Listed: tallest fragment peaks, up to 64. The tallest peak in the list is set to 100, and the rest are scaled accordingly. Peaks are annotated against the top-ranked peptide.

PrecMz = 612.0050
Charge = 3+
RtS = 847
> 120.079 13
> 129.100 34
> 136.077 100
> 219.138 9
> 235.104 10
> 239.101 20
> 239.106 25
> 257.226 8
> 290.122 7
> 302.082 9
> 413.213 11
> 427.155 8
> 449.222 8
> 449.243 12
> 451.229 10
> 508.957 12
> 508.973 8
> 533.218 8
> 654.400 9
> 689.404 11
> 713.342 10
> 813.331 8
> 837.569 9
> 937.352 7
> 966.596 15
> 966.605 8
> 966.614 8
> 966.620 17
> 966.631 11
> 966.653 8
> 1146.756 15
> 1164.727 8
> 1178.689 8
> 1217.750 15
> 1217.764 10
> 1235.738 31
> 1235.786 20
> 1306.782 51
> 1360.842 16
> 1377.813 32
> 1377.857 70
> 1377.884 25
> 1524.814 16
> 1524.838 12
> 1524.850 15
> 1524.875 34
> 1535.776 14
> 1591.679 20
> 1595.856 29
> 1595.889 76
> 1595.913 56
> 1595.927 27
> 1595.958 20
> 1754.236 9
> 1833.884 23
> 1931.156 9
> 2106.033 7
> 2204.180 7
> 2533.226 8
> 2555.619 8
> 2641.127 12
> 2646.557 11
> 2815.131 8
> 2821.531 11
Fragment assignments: {"239.101": "y2", "837.569": "b7", "966.605": "b8", "1235.738": "b11", "1306.782": "b12", "1377.813": "b13", "689.404": "b13++", "1524.850": "b14", "1595.889": "b15", "1217.750": "b11-H2O", "136.077": "immonium Y"}
Sequence: KILRVINEPTAAAM[Oxidation]AYG, high, 99%
Mods: oxidation on M14 | Calculated monoisotopic mass: 1832.9819 Da | Bond coverage: 7 of 16 | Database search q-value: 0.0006 | Protein match: Heat shock 70 kDa protein 13 (HSPA13, P48723) | Position in protein: 196-212 | Species: Homo sapiens

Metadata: The analysed material came from Homo sapiens. Sample conditions: run type: fraction series; strain: IHW09090; material: HLA-homozygous B lymphoblastoid cells; medium: RPMI with 15% fetal bovine serum and sodium pyruvate; extract: HLA-DQ-bound peptides (SPVL3 antibody affinity eluate); fraction: RP-HPLC fraction 22. Digestion: none; peptides measured without protease treatment. The experiment used TripleTOF 5600 as its mass spectrometer.